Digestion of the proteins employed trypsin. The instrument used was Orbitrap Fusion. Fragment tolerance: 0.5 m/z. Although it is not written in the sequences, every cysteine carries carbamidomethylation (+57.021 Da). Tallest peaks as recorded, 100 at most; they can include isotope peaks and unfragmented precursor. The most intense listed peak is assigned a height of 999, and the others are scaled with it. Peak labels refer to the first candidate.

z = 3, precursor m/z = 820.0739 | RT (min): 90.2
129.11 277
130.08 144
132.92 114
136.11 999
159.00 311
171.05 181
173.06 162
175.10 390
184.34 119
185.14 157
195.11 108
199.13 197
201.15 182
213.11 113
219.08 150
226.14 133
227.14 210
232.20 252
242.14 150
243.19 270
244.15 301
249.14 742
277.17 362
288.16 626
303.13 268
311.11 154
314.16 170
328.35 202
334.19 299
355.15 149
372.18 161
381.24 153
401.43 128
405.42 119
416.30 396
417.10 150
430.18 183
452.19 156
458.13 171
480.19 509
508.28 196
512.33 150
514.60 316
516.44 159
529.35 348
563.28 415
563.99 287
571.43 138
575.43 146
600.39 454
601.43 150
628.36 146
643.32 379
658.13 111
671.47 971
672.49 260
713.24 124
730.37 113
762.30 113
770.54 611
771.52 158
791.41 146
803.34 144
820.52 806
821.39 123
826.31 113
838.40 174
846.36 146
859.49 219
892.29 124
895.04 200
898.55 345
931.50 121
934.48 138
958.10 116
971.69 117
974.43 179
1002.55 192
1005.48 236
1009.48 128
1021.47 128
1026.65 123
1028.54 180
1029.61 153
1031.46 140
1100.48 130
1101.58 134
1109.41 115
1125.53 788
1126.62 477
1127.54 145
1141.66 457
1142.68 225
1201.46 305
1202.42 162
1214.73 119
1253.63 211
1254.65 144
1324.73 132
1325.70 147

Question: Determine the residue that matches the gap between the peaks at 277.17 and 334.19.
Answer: The match is glycine (G): gap 57.02, residue mass 57.02.

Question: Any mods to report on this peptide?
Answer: No modifications to list.

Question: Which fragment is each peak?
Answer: 136.11 = Y immonium, 175.10 = y1, 249.14 = a2, 277.17 = b2, 288.16 = y2, 334.19 = b3, 480.19 = y13+++, 563.28 = y9++, 803.34 = b8-H2O, 931.50 = y7, 1021.47 = b10, 1028.54 = y8, 1125.53 = y9, 1126.62 = y9 iso1, 1253.63 = y11, 1254.65 = y11 iso1, 1324.73 = y12

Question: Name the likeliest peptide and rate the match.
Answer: YIGVMADAAEIAGAPPEYVHDLR
Confidence in the match: very strong
Other possibilities: none in contention

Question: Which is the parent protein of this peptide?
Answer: Gamma-glutamylcyclotransferase (MSMEG_1734, A0QT68), residues 124 to 146.

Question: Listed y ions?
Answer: y1, y2, y7, y8, y9, y11, y12 and y13.